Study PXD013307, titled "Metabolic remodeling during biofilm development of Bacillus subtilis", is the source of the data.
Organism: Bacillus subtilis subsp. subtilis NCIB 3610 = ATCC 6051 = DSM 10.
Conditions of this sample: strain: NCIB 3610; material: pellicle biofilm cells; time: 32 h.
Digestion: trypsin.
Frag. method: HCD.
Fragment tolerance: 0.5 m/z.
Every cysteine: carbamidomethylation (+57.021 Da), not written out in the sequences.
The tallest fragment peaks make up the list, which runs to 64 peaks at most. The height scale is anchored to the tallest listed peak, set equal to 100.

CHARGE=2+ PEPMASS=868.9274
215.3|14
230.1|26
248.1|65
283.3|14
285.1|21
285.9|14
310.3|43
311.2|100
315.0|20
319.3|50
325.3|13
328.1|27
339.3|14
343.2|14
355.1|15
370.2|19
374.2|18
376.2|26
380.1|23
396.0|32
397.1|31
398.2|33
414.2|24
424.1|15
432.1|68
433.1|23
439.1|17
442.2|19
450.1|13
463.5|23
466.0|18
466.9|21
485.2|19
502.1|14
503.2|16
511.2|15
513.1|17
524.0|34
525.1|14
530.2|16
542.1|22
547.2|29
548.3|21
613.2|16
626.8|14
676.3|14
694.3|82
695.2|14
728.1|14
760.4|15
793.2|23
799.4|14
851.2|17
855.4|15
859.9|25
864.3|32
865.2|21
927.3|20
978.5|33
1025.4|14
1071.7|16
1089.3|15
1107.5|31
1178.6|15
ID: QAQSSGAENAVFDLATK
Certainty: very high, 99%
Elemental formula: C73H117N21O28 | Calculated mass: 1735.8377 Da | Error: +1.5 ppm | Intensity explained: 56% | Backbone bonds with an ion: 12 of 16 | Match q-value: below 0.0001 | Protein: Trifunctional nucleotide phosphoesterase protein YfkN (yfkN, O34313) | Observed mass: 1735.840 Da | Stretches of unproven order: Q1-Q3, T16-K17
Identified fragments: 311.2 (b3-NH3), 694.3 (y6), 432.1 (y4), 248.1 (y2), 319.3 (y3), 398.2 (b4-NH3), 978.5 (y9), 864.3 (y8), 1107.5 (y10), 547.2 (y5), 328.1 (b3), 230.1 (y2-H2O), 859.9 (prec-H2O^2), 414.2 (y4-H2O), 793.2 (y7), 433.1 (y4 iso1), 542.1 (b6-NH3), 865.2 (y8 iso1), 927.3 (b10-NH3), 485.2 (b5-NH3), 530.2 (y5-NH3), 613.2 (b7-NH3), 855.4 (b9-H2O), 1178.6 (y11), 676.3 (y6-H2O), 502.1 (b5), 695.2 (y6 iso1), 1025.4 (b11-H2O)